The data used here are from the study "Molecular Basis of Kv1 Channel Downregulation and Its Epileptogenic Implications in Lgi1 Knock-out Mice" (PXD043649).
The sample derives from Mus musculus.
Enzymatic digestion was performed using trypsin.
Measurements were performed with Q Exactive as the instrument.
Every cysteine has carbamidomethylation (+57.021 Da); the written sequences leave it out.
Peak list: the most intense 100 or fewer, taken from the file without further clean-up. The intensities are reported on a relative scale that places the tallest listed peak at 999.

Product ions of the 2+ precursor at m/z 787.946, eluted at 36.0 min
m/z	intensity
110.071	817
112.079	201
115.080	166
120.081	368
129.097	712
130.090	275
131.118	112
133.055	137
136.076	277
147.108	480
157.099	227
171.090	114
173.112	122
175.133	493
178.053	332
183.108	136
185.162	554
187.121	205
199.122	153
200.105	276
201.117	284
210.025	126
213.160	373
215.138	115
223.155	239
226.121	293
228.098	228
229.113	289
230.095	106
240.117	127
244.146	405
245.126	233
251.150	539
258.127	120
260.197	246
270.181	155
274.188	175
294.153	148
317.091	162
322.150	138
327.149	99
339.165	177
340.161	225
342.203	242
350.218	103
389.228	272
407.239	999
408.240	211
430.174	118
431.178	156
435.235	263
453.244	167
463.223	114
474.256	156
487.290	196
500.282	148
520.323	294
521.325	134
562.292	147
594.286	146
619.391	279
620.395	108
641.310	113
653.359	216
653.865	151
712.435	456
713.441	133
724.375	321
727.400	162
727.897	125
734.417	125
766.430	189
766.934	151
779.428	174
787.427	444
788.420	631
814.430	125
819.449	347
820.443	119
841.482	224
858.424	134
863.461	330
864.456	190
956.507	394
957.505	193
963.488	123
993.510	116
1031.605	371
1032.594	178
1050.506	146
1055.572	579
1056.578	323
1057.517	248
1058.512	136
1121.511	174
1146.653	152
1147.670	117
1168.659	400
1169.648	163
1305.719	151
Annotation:
260.197  y(2) +IK
712.435  y(6)
841.482  y(7) +E
956.507  y(8) +D
1055.572  y(9) +V
1168.659  y(10) +L
1305.719  y(11) +H
653.359  y(11)++
270.181  b(2) +LK(fo)
407.239  b(3) +H
520.323  b(4) +L
619.391  b(5) +V
734.417  b(6) +D
863.461  b(7) +E
389.228  b(3)-H2O
779.428  parent-NH3++
340.161  int(PQN)
350.218  int(HLV)
453.244  int(PQNL)
110.071  imm(H)
408.240  b(3) M+1
521.325  b(4) M+1
620.395  b(5) M+1
653.865  y(11)++ M+1
713.441  y(6) M+1
864.456  b(7) M+1
957.505  y(8) M+1
1056.578  y(9) M+1
Best match: LK(fo)HLVDEPQNLIK 0.50; or (fo)-LKHLVDEPQNLIK 0.35
Source protein: Albumin (ALB, P02769)